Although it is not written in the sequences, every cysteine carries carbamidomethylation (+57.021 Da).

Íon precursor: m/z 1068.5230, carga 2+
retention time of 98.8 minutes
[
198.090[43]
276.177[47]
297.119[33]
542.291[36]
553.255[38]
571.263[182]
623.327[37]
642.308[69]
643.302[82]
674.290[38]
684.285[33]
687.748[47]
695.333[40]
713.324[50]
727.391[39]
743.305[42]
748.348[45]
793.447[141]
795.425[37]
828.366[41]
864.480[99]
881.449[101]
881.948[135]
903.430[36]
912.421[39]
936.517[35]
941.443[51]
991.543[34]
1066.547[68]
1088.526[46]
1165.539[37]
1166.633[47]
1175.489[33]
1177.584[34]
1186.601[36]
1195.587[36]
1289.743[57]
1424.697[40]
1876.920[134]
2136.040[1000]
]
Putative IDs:
- ASTDPVAADLEMAAGLTDIFK (confidence 0.90)
Chemical formula: C93H150N22O33S | Monoisotopic mass: 2135.0456 Da | Error: -6.6 ppm | Bond coverage: 10 of 20 | Protein match: CCDC127 protein (CCDC127, A4FUC7) | Position in protein: 192-212
Labelled peaks:
[
198.090[43] = n/a
276.177[47] = n/a
297.119[33] = n/a
542.291[36] = n/a
553.255[38] = b6-H2O
571.263[182] = b6
623.327[37] = y5
642.308[69] = b7
643.302[82] = n/a
674.290[38] = n/a
684.285[33] = n/a
687.748[47] = n/a
695.333[40] = b8-H2O
713.324[50] = n/a
727.391[39] = n/a
743.305[42] = n/a
748.348[45] = n/a
793.447[141] = y7
795.425[37] = n/a
828.366[41] = b9
864.480[99] = y8
881.449[101] = y17++
881.948[135] = y17++ isotope
903.430[36] = n/a
912.421[39] = n/a
936.517[35] = n/a
941.443[51] = b10
991.543[34] = n/a
1066.547[68] = y10
1088.526[46] = n/a
1165.539[37] = n/a
1166.633[47] = n/a
1175.489[33] = n/a
1177.584[34] = y11-H2O
1186.601[36] = n/a
1195.587[36] = y11
1289.743[57] = n/a
1424.697[40] = n/a
1876.920[134] = y18
2136.040[1000] = p
]

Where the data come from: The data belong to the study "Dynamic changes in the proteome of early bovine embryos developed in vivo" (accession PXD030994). This sample is of Bos taurus origin. Experimental condition: strain: Holstein (donor dams); material: pooled embryos; setting: developed in vivo; time: 8-12 cell stage. The peptides come from proteins digested with trypsin. Run on timsTOF Pro.